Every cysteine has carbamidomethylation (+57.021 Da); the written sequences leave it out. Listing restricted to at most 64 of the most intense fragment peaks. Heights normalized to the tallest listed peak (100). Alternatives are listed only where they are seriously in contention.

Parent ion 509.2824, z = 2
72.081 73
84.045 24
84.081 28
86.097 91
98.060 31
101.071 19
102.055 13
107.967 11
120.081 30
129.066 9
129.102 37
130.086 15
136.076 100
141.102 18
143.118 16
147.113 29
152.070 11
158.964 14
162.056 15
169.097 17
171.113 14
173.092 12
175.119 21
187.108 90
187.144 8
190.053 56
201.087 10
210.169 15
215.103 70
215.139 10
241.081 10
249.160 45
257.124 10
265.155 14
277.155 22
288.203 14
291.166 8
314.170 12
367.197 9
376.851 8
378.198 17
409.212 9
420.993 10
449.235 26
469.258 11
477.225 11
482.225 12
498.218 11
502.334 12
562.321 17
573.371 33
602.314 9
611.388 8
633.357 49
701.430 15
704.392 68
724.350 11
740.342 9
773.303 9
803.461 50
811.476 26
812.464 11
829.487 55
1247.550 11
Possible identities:
#1 DVVAALASGSK [high, 99%]
PTMs: none
Formula: C43H76N12O16
Mass error: +0.0 ppm
Share of listed intensity explained: 46%
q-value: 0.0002
From protein: Putative SAM-dependent methyltransferase (NVIE_019750, A0A060HRS8)
Residues: 353-363
Species: Nitrososphaera viennensis
Fragment ions:
72.081 73 immonium V
84.045 24 unassigned
84.081 28 immonium K-NH3
86.097 91 immonium L/I
98.060 31 unassigned
101.071 19 unassigned
102.055 13 unassigned
107.967 11 unassigned
120.081 30 unassigned
129.066 9 unassigned
129.102 37 y1-H2O
130.086 15 y1-NH3
136.076 100 unassigned
141.102 18 unassigned
143.118 16 internal-VA-CO
147.113 29 y1
152.070 11 unassigned
158.964 14 unassigned
162.056 15 unassigned
169.097 17 unassigned
171.113 14 internal-VA
173.092 12 unassigned
175.119 21 unassigned
187.108 90 a2
187.144 8 unassigned
190.053 56 unassigned
201.087 10 unassigned
210.169 15 unassigned
215.103 70 b2
215.139 10 unassigned
241.081 10 unassigned
249.160 45 unassigned
257.124 10 unassigned
265.155 14 unassigned
277.155 22 unassigned
288.203 14 unassigned
291.166 8 y3
314.170 12 b3
367.197 9 b4-H2O
376.851 8 unassigned
378.198 17 y4
409.212 9 unassigned
420.993 10 unassigned
449.235 26 y5
469.258 11 unassigned
477.225 11 unassigned
482.225 12 unassigned
498.218 11 unassigned
502.334 12 unassigned
562.321 17 y6
573.371 33 unassigned
602.314 9 unassigned
611.388 8 unassigned
633.357 49 y7
701.430 15 unassigned
704.392 68 y8
724.350 11 unassigned
740.342 9 unassigned
773.303 9 unassigned
803.461 50 y9
811.476 26 unassigned
812.464 11 unassigned
829.487 55 unassigned
1247.550 11 unassigned

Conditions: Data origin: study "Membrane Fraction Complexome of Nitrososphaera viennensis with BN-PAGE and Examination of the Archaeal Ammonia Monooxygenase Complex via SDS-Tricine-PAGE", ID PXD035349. Sample organism: Nitrososphaera viennensis EN76. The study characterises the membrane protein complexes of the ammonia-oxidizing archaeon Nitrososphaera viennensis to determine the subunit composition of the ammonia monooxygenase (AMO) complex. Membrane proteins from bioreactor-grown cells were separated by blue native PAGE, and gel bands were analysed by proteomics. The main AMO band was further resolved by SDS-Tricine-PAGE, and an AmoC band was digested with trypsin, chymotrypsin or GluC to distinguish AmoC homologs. Sample details: strain: EN76; material: membrane fraction; medium: freshwater medium with ammonium chloride and pyruvate; setting: continuous bioreactor culture; extract: n-dodecyl-beta-D-maltoside solubilised membrane proteins, gel bands. Digested with trypsin. The peptides were measured on Q Exactive HF. Fragments with a clear isotope pattern were recalculated as singly charged ions.